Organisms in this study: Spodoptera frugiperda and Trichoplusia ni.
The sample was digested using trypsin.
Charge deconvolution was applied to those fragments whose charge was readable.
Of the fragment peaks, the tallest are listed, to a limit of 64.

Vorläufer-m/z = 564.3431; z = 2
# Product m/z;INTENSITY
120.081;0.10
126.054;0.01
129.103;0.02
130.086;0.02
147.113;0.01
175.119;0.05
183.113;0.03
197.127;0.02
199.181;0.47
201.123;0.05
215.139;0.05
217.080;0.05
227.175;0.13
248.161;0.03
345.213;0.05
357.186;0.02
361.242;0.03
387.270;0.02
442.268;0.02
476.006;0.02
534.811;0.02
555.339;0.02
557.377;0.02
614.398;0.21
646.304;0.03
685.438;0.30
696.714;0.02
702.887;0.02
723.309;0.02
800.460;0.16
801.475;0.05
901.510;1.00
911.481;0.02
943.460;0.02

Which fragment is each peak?
y(1)	175.119
y(3)	387.270
y(5)	557.377
y(6)	614.398
y(7)	685.438
y(8)	800.460
y(9)	901.510
b(2)	227.175
a(2)	199.181
p-H2O++	555.339
int IT-H2O	197.127
int IT	215.139
int TD	217.080

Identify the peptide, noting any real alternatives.
LITDAGGIVLR
Reliability: near certain, 99%
Alternatives: none in contention

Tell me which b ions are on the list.
b2.

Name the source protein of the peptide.
BRCA1-associated RING domain protein 1-like (LOC118278879, A0A9R0ES10, Spodoptera frugiperda), residues 441 to 451; the same sequence is also encoded elsewhere (other genes: 2).

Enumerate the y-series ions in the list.
y1, y3, y5, y6, y7, y8 and y9.

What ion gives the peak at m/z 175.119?
The ion at m/z 175.119 is y(1), corresponding to the last residue (R), charge 1+.